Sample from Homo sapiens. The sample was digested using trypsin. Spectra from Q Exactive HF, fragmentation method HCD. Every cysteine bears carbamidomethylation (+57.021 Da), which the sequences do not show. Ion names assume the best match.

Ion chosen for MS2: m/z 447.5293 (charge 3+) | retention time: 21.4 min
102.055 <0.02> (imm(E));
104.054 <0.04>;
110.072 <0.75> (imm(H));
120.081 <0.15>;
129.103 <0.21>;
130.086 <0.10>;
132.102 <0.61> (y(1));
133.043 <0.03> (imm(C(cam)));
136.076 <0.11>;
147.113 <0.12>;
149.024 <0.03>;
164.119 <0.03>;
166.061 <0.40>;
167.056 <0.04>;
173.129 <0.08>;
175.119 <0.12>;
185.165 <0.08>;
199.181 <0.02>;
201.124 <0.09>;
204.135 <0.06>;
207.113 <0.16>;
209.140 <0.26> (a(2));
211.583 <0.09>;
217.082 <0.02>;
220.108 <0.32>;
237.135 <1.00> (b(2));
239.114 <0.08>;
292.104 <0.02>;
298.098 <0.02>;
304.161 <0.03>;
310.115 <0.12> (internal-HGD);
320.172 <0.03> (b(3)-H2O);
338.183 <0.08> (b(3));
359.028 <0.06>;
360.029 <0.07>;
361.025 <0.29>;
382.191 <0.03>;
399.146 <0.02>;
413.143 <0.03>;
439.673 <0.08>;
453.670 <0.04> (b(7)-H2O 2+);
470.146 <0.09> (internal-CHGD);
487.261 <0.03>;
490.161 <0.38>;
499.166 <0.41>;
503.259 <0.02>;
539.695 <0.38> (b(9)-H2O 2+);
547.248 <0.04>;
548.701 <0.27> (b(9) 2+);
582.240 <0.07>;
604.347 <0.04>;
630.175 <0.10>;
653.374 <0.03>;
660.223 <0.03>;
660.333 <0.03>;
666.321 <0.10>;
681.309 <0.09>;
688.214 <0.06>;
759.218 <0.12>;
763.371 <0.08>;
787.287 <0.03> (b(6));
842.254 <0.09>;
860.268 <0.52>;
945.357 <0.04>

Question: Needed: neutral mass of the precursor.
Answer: A neutral mass of 1339.566 Da follows from (m/z − 1.00728) × 3.

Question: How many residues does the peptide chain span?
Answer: A total of 11 residues.

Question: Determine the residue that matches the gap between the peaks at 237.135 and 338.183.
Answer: Between the peaks lies a gap of 101.048, matching threonine (T), for which the residue mass is 101.048.

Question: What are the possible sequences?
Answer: VHTECCHGDLL (prob. 0.98)

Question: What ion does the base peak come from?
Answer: It is b(2) at m/z 237.135: the first 2 residues (VH), charge 1+.

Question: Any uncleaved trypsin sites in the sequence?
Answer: Missed sites: 0.

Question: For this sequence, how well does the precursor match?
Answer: m/z (calc) = 447.5289; error = +0.9 ppm.